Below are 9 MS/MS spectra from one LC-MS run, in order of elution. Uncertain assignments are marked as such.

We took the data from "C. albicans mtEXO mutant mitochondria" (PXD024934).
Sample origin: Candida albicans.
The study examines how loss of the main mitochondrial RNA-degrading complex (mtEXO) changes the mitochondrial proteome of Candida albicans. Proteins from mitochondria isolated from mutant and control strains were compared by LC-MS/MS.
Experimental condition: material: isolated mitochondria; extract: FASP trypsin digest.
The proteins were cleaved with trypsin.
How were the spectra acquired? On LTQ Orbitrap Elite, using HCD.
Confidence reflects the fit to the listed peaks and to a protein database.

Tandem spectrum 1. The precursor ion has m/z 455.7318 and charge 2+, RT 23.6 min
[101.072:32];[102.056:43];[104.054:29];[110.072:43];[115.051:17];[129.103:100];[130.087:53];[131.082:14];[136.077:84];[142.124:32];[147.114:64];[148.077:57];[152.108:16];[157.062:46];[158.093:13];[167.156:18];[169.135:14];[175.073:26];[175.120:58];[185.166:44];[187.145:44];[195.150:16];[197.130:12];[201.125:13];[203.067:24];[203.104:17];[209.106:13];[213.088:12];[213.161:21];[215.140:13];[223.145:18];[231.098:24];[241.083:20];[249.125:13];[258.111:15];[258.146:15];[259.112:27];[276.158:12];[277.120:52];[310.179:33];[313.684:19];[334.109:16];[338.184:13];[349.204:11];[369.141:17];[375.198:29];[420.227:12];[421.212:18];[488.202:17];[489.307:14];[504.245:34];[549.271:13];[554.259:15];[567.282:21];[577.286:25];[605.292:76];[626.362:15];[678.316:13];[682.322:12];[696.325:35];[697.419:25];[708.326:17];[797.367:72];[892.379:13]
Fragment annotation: 147.11 (y_1), 310.18 (y_2), 567.28 (y_4), 696.33 (y_5), 797.37 (y_6), 215.14 (b_2), 129.10 (y_1-H2O), 130.09 (y_1-NH3), 420.23 (y_3-H2O), 421.21 (y_3-NH3), 549.27 (y_4-H2O), 678.32 (y_5-H2O), 197.13 (b_2-H2O), 187.15 (a_2), 488.20 (int TEEQ), 101.07 (imm. Q), 102.06 (imm. E), 136.08 (imm. Y)
Assignment: LTEEQYK
Probability: 0.99
Calculated monoisotopic mass: 909.4444 Da
Intensity explained: 38%
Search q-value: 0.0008
Order not shown by the fragments: E4-Q5

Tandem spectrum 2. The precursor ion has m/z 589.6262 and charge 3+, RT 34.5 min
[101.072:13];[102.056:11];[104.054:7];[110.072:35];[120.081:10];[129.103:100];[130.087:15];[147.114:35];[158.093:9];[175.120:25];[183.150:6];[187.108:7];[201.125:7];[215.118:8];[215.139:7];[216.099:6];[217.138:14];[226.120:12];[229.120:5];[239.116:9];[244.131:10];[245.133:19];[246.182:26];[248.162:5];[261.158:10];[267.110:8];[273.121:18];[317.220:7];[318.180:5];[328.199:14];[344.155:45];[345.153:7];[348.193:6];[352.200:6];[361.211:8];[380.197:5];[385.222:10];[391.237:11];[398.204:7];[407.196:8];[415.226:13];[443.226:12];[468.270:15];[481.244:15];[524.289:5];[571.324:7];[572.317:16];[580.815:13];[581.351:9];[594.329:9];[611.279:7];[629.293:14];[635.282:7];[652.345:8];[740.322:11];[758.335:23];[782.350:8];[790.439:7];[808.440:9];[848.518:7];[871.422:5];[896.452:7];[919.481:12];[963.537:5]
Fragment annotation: 147.11 (y_1), 248.16 (y_2), 385.22 (y_3), 629.29 (y_5), 758.34 (y_6), 871.42 (y_7), 215.14 (b_2), 352.20 (b_3), 481.24 (b_4), 594.33 (b_5), 348.19 (b_6(2+)), 896.45 (b_8), 129.10 (y_1-H2O), 130.09 (y_1-NH3), 611.28 (y_5-H2O), 740.32 (y_6-H2O), 380.20 (int HEI), 102.06 (imm. E), 110.07 (imm. H)
Assignment: LTHEITSNIEEDHTK
Probability: 0.99
Calculated monoisotopic mass: 1765.8483 Da
Intensity explained: 40%
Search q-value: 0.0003
Order not shown by the fragments: L1-T2, S7-N8, E11-D12

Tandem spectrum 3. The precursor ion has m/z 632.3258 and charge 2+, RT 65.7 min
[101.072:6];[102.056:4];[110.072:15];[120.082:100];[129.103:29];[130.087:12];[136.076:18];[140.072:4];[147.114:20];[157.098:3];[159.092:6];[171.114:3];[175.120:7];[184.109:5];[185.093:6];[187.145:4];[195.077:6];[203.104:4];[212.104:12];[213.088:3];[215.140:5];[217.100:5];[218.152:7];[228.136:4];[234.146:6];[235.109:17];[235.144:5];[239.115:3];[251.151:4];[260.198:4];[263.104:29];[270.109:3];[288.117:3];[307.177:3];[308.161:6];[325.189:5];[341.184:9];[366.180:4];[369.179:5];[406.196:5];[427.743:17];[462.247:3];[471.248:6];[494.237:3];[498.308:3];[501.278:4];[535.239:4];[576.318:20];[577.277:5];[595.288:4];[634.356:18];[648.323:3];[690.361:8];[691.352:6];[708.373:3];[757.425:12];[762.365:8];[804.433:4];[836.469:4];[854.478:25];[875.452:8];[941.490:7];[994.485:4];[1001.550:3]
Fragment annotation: 147.11 (y_1), 260.20 (y_2), 498.31 (y_4), 757.43 (y_7), 854.48 (y_8), 427.74 (y_8(2+)), 1001.55 (y_9), 501.28 (y_9(2+)), 263.10 (b_2), 129.10 (y_1-H2O), 130.09 (y_1-NH3), 836.47 (y_8-H2O), 235.11 (a_2), 157.10 (int PS-CO), 185.09 (int PS), 187.15 (int TI-CO), 215.14 (int TI), 239.12 (int TH), 494.24 (int PSATH), 595.29 (int PSATHT), 110.07 (imm. H), 120.08 (imm. F)
Assignment: FDFPSATHTIK
Probability: 0.99
Calculated monoisotopic mass: 1262.6295 Da
Intensity explained: 55%
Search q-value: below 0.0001
Order not shown by the fragments: F1-D2, S5-T7, H8-T9

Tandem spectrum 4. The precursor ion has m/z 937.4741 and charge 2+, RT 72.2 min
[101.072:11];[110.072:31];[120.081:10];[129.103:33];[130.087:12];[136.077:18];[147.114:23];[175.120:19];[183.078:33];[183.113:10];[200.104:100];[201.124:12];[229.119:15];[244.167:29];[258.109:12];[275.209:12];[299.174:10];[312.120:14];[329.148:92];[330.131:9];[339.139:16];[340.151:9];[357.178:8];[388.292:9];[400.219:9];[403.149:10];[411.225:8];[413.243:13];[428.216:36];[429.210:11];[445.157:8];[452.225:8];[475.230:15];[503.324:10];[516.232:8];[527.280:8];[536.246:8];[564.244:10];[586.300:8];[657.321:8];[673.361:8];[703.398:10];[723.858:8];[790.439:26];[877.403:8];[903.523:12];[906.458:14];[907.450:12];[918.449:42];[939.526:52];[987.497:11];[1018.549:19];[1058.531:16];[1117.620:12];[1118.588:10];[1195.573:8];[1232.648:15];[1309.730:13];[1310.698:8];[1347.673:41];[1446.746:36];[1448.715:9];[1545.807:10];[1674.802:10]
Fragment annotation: 147.11 (y_1), 275.21 (y_2), 388.29 (y_3), 503.32 (y_4), 703.40 (y_6), 790.44 (y_7), 903.52 (y_8), 1018.55 (y_9), 1117.62 (y_10), 1232.65 (y_11), 1347.67 (y_12), 1446.75 (y_13), 1545.81 (y_14), 200.10 (b_2), 329.15 (b_3), 428.22 (b_4), 527.28 (b_5), 129.10 (y_1-H2O), 130.09 (y_1-NH3), 183.08 (b_2-NH3), 312.12 (b_3-NH3), 400.22 (a_4), 183.11 (int IS-H2O), 201.12 (int IS), 229.12 (int EV), 258.11 (int QE), 330.13 (int VDD), 357.18 (int QEV), 403.15 (int SAED), 445.16 (int DDVD), 101.07 (imm. Q)
Assignment: AQEVVDDVDISAEDIKK
Probability: 0.99
Calculated monoisotopic mass: 1872.9317 Da
Intensity explained: 59%
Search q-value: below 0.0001
Order not shown by the fragments: A1-Q2, A12-E13

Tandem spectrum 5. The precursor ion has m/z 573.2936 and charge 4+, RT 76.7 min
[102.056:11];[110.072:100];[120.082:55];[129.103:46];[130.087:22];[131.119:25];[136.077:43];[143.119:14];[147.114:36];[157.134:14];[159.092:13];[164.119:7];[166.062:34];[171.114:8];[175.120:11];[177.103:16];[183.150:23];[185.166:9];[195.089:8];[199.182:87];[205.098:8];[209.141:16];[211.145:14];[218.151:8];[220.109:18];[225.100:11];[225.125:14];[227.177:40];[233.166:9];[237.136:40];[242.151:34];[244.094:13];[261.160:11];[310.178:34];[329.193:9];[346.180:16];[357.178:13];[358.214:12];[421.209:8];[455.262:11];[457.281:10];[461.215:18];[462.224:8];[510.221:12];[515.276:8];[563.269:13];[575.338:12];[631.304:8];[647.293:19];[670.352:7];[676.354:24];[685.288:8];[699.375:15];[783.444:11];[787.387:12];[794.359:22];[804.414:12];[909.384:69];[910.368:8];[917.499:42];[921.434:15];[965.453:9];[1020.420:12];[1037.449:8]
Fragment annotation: 147.11 (y_1), 310.18 (y_2), 699.38 (y_5), 455.26 (y_7(2+)), 237.14 (b_2), 921.43 (b_8), 461.22 (b_8(2+)), 129.10 (y_1-H2O), 130.09 (y_1-NH3), 421.21 (y_3-H2O), 515.28 (y_8-NH3(2+)), 787.39 (b_14-H2O(2+)), 209.14 (a_2), 358.21 (int PLF), 102.06 (imm. E), 110.07 (imm. H), 120.08 (imm. F), 136.08 (imm. Y)
Assignment: VHGFLDDHVHSHPLFIEYK
Probability: 0.90
Calculated monoisotopic mass: 2289.1331 Da
Intensity explained: 39%
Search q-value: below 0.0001
Order not shown by the fragments: V1-H2, G3-H8, V9-H12, P13-L14, F15-E17
Apparently also in the isolation window: IILQLTDEAK, 2+, precursor 572.34. Ions: 218.15 (y_2), 227.18 (b_2), 462.22 (y_4), 563.27 (y_5), 676.35 (y_6), 804.41 (y_7), 917.50 (y_8)

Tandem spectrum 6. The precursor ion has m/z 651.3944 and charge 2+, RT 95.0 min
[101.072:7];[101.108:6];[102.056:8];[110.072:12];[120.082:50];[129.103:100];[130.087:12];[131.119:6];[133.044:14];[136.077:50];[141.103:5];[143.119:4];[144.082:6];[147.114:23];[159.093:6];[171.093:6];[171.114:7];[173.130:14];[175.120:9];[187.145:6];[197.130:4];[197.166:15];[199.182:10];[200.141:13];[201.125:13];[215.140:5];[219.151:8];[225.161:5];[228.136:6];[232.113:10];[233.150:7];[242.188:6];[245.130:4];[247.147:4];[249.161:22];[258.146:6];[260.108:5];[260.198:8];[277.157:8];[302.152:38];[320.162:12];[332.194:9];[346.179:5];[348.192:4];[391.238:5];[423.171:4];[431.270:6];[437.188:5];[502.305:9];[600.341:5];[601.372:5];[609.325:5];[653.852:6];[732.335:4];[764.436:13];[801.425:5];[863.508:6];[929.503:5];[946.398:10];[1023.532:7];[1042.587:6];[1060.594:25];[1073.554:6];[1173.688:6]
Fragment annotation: 147.11 (y_1), 260.20 (y_2), 1060.59 (y_9), 1173.69 (y_10), 242.19 (b_2), 929.50 (b_8), 1042.59 (b_9), 129.10 (y_1-H2O), 130.09 (y_1-NH3), 225.16 (b_2-NH3), 101.11 (a_1), 101.07 (imm. Q), 102.06 (imm. E)
Assignment: KISTELEQLLK
Probability: 0.90
Calculated monoisotopic mass: 1300.7602 Da
Intensity explained: 30%
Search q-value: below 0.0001
Order not shown by the fragments: S3-Q8

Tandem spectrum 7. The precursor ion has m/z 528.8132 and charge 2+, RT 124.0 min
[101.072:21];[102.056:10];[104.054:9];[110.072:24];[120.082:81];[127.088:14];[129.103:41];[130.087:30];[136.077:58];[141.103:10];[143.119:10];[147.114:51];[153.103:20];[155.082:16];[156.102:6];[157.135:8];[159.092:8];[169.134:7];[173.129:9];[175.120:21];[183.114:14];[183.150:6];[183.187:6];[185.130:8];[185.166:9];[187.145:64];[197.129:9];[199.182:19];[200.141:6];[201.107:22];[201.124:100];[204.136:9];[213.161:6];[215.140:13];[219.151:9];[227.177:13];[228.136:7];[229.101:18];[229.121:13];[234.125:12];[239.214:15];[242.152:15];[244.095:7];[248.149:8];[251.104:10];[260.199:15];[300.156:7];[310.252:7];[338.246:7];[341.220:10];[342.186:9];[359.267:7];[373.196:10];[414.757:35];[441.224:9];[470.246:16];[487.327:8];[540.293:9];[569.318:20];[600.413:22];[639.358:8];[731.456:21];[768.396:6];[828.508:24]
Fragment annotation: 147.11 (y_1), 260.20 (y_2), 359.27 (y_3), 487.33 (y_4), 600.41 (y_5), 731.46 (y_6), 828.51 (y_7), 414.76 (y_7(2+)), 229.12 (b_2), 129.10 (y_1-H2O), 130.09 (y_1-NH3), 201.12 (a_2), 341.22 (int LQV), 342.19 (int LPM), 373.20 (int MLQ), 470.25 (int PMLQ), 569.32 (int PMLQV), 101.07 (imm. Q), 104.05 (imm. M)
Assignment: DLPMLQVLK
Probability: 0.99
Calculated monoisotopic mass: 1055.6049 Da
Intensity explained: 41%
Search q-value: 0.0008
Order not shown by the fragments: D1-L2

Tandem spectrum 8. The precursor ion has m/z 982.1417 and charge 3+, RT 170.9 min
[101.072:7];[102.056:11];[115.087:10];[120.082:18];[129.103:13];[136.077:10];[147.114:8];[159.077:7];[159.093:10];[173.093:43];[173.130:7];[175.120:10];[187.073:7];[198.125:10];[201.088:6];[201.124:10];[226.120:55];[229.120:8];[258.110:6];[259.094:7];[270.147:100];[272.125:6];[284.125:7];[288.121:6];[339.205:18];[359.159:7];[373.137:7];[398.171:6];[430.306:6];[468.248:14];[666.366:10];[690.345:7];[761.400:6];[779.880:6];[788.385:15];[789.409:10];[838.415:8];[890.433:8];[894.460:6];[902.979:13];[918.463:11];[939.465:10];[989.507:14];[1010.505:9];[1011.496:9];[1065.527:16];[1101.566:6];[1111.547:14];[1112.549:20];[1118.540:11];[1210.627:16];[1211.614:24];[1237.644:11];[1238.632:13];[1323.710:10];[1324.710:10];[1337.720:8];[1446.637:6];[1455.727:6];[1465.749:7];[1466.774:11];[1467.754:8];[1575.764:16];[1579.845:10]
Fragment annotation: 173.09 (y_2), 270.15 (y_3), 761.40 (b_7), 890.43 (b_8), 989.51 (b_9), 1118.54 (b_10), 1446.64 (b_13-NH3), 258.11 (int DAA), 339.21 (int QLP), 373.14 (int DAAD), 101.07 (imm. Q), 102.06 (imm. E), 120.08 (imm. F)
Assignment: TPLNSFTEVEEESIDAADIVDASQLPPG
Probability: 0.60

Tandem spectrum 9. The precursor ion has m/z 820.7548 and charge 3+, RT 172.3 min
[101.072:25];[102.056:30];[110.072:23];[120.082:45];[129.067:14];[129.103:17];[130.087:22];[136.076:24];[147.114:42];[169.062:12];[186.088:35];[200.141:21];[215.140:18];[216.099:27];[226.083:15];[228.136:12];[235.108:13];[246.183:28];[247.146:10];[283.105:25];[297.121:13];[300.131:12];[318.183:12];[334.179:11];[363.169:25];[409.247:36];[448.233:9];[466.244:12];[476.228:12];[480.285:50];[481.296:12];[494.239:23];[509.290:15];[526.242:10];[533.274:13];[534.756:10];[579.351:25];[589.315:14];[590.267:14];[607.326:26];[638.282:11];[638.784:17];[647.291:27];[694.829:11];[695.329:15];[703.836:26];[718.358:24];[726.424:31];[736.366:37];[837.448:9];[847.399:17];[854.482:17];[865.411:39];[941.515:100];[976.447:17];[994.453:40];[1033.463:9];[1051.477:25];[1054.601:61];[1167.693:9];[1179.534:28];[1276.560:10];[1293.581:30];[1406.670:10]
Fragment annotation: 147.11 (y_1), 246.18 (y_2), 409.25 (y_3), 480.29 (y_4), 579.35 (y_5), 726.42 (y_6), 854.48 (y_7), 941.52 (y_8), 1054.60 (y_9), 1167.69 (y_10), 494.24 (b_4), 607.33 (b_5), 736.37 (b_6), 865.41 (b_7), 994.45 (b_8), 1051.48 (b_9), 526.24 (b_9(2+)), 1179.53 (b_10), 590.27 (b_10(2+)), 1293.58 (b_11), 647.29 (b_11(2+)), 1406.67 (b_12), 703.84 (b_12(2+)), 129.10 (y_1-H2O), 130.09 (y_1-NH3), 837.45 (y_7-NH3), 476.23 (b_4-H2O), 589.32 (b_5-H2O), 718.36 (b_6-H2O), 847.40 (b_7-H2O), 976.45 (b_8-H2O), 1033.46 (b_9-H2O), 1276.56 (b_11-NH3), 638.28 (b_11-H2O(2+)), 638.78 (b_11-NH3(2+)), 694.83 (b_12-H2O(2+)), 695.33 (b_12-NH3(2+)), 102.06 (a_1), 215.14 (a_2), 466.24 (a_4), 186.09 (int GQ), 200.14 (int LN-CO), 216.10 (int SQ), 228.14 (int LN), 235.11 (int AY), 247.15 (int FV), 300.13 (int GQN), 318.18 (int FVA), 334.18 (int VAY), 363.17 (int SQF), 101.07 (imm. Q), 110.07 (imm. H), 120.08 (imm. F), 136.08 (imm. Y)
Assignment: ELNHLEEEGQNLLSQFVAYVK
Probability: 0.99
Calculated monoisotopic mass: 2459.2333 Da
Intensity explained: 90%
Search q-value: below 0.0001
Order not shown by the fragments: E1-H4